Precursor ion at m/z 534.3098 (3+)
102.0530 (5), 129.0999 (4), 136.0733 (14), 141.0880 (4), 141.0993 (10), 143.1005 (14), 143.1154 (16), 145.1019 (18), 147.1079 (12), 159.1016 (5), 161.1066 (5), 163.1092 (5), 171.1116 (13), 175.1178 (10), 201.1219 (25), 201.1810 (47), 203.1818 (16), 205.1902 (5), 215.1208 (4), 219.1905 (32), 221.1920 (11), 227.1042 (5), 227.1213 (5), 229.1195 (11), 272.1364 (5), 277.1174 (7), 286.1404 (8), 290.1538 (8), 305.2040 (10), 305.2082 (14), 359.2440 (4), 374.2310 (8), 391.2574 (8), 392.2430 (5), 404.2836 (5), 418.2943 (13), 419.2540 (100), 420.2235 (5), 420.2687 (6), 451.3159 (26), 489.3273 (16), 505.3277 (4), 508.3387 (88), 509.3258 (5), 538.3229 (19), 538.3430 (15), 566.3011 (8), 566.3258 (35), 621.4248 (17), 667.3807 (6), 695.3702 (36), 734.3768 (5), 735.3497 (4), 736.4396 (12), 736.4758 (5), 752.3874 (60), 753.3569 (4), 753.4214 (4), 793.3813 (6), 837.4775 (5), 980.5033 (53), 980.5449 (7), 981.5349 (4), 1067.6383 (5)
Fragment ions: 171.1116 GL internal, 201.1219 LD-CO internal, 229.1195 LD internal, 277.1174 FE internal, 286.1404 GLD internal, 391.2574 a1, 419.2540 b1, 451.3159 y1, 508.3387 y2, 538.3229 a2, 566.3258 b2, 621.4248 y3, 667.3807 a3, 695.3702 b3, 734.3768 b4-H2O, 735.3497 b4-NH3, 736.4396 y4, 752.3874 b4, 980.5033 b6
Peptide call: [iTRAQ8plex]-NFEGLDLGK[iTRAQ8plex], firm, 99%
Mods: an iTRAQ 8-plex tag on the N-terminus and an iTRAQ 8-plex tag on K9
Calculated mass: 1599.9082 Da
Error: -0.4 ppm
Matched intensity: 56%
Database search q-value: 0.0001

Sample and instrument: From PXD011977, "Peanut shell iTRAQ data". The origin of the sample is Arachis hypogaea. The sample: run type: fraction series; material: shell; extract: high-pH reversed-phase peptide fraction; itraq channels: mixed treatment conditions. Protease for the digest: trypsin. The mass spectrometer used for acquisition was TripleTOF 5600.